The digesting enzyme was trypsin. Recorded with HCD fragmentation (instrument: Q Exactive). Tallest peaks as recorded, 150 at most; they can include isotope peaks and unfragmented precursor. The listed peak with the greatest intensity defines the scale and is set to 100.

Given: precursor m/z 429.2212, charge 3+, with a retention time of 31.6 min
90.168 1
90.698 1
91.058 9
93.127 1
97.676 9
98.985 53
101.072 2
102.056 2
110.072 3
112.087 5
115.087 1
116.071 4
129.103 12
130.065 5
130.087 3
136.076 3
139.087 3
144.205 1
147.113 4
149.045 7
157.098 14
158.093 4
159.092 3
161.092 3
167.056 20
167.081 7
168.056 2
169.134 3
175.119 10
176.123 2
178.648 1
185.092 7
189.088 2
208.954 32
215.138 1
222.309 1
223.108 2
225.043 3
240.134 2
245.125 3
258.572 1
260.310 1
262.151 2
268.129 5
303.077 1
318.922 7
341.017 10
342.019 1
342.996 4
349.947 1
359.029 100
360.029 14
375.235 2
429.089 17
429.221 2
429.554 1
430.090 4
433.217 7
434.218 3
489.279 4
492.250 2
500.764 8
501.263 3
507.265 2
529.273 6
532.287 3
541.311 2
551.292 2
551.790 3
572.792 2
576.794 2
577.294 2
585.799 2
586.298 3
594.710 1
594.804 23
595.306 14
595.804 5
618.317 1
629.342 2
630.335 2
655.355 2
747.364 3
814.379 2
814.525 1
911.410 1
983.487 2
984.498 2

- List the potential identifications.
  PSTPREENISR
How sure: almost certain

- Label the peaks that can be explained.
  imm(E) 102.056; imm(R-NH3) 112.087; a2+ 157.098; y1-NH3+ 158.093; b2-H2O+ 167.081; y1+ 175.119; y1+ M+1 176.123; b2+ 185.092; y2-NH3+ 245.125; y2+ 262.151; b3-H2O+ 268.129; y3+ 375.235; p+++ 429.221; p+++ M+1 429.554; y4+ 489.279; y8-NH3++ 492.250; y8++ 500.764; y8++ M+1 501.263; y9++ 551.292; y9++ M+1 551.790; y10-H2O++ 585.799; y10++ 594.804; y10++ M+1 595.306; y10++ M+2 595.804; y5+ 618.317; y6+ 747.364; y8-NH3+ 983.487; y8-NH3+ M+1 984.498

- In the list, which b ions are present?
  b2.

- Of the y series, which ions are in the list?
  y1, y2, y3, y4, y5, y6, y8, y9 and y10.

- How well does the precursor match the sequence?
  The m/z calculates to 429.2214, so the error is -0.4 ppm.